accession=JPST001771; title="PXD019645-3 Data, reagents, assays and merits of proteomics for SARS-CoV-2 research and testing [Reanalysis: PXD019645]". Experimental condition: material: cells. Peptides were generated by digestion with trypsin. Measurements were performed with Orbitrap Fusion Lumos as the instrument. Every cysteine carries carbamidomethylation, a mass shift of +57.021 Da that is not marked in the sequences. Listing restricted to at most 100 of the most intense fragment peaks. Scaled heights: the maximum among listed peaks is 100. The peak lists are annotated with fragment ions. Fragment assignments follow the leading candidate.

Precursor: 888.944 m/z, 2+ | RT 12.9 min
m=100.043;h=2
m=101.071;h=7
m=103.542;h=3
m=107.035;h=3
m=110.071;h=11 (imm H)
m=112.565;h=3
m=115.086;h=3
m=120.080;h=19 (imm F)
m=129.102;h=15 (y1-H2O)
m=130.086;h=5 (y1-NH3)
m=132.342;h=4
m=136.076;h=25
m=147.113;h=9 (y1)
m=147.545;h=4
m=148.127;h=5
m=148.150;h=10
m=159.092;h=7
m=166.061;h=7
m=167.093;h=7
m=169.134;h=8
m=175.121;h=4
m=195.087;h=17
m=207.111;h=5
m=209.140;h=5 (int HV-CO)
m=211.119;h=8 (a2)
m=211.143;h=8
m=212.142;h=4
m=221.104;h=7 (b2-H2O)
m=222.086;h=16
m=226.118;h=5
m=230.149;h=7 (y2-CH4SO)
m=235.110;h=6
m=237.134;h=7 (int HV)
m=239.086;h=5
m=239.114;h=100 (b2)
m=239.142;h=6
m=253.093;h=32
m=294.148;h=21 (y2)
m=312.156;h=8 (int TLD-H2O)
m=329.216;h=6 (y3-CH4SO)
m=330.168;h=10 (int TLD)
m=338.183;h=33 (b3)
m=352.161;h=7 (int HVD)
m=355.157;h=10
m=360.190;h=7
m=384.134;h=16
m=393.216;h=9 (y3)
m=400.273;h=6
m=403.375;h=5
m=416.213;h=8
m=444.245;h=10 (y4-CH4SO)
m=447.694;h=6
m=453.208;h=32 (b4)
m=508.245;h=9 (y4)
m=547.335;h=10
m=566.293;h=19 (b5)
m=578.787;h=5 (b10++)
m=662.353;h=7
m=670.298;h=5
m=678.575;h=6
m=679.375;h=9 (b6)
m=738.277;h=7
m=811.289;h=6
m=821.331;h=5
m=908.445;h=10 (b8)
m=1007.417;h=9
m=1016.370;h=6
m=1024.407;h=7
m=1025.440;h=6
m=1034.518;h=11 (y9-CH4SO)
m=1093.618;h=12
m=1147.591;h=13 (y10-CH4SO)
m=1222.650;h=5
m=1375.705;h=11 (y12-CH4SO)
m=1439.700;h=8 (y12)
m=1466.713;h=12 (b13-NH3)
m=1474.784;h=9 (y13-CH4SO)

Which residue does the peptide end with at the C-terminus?
Lysine, written K.

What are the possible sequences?
THVDILNDFTLDVM[Oxidation]K - very high, 99%

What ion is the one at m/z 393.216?
m/z 393.216 is identified as y3, representing the last 3 residues (VMK), charge 1+.

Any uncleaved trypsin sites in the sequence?
No, none.